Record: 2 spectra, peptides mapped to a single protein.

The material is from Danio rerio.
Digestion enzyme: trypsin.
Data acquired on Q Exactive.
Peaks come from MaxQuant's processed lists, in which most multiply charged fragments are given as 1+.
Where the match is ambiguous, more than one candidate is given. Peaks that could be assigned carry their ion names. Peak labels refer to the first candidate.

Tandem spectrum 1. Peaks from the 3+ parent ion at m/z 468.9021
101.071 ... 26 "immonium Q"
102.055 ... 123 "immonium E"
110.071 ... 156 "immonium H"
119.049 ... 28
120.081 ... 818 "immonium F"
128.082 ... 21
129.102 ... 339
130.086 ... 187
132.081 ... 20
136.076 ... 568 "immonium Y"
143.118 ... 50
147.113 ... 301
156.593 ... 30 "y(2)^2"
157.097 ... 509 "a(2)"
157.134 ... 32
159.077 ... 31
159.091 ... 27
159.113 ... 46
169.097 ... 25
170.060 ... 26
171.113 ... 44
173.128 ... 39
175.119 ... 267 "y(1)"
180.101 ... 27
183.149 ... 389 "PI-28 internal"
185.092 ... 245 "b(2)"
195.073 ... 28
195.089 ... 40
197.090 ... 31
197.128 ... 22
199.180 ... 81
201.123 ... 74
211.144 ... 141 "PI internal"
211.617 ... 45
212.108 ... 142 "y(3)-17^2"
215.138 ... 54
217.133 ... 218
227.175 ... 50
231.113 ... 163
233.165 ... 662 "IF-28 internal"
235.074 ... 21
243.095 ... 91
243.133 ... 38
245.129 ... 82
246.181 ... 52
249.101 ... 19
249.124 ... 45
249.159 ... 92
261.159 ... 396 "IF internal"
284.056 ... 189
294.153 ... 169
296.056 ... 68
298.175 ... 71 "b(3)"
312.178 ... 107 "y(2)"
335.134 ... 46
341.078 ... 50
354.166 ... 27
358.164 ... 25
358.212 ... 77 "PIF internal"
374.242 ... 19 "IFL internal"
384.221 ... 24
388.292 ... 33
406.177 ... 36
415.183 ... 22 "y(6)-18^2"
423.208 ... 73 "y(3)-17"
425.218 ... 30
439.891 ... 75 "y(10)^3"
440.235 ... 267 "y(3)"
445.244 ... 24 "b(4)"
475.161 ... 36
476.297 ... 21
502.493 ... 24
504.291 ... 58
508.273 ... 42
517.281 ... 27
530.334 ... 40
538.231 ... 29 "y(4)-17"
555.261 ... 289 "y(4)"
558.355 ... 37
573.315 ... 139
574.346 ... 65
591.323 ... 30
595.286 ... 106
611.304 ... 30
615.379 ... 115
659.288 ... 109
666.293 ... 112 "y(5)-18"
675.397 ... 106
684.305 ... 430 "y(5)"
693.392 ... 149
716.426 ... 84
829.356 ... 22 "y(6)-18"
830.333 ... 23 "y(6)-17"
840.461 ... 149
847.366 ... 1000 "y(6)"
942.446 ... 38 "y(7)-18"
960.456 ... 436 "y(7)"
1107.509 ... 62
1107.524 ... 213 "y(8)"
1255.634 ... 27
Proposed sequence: SPIFLYEDQHR
Reliability: very high, 99%

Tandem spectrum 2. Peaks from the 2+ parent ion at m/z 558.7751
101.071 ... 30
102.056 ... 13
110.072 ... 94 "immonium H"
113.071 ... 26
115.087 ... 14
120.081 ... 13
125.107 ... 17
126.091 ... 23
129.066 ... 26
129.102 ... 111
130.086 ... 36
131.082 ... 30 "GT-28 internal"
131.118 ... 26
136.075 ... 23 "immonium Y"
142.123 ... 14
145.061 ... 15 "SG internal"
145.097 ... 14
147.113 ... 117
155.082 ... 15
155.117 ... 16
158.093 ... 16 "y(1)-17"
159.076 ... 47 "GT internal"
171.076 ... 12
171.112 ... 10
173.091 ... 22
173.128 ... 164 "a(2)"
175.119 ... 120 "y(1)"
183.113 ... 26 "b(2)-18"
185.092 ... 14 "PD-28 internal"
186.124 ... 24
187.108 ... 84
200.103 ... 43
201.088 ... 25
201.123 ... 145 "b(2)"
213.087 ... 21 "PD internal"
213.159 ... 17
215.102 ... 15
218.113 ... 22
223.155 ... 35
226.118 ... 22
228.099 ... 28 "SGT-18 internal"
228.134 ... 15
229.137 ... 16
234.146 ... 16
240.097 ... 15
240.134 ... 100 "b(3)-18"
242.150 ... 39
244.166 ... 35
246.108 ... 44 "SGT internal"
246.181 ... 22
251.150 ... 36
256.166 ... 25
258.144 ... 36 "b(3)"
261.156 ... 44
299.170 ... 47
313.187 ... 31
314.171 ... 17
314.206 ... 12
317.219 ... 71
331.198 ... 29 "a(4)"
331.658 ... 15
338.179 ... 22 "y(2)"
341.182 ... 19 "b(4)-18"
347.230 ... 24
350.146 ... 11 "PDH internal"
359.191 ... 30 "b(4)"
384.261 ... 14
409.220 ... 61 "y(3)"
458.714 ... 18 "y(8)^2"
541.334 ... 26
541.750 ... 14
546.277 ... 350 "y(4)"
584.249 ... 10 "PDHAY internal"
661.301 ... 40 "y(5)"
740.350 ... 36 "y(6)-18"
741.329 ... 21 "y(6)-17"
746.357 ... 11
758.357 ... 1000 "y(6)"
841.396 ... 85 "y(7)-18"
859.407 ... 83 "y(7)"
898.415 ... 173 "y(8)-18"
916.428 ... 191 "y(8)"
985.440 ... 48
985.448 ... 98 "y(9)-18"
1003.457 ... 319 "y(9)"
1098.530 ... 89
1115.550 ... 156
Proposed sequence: LSGTPDHAYR
Reliability: very high, 99%

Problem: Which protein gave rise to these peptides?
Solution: Collagen alpha-2(XI) chain isoform X1 (col11a2, A0AB32T5W0).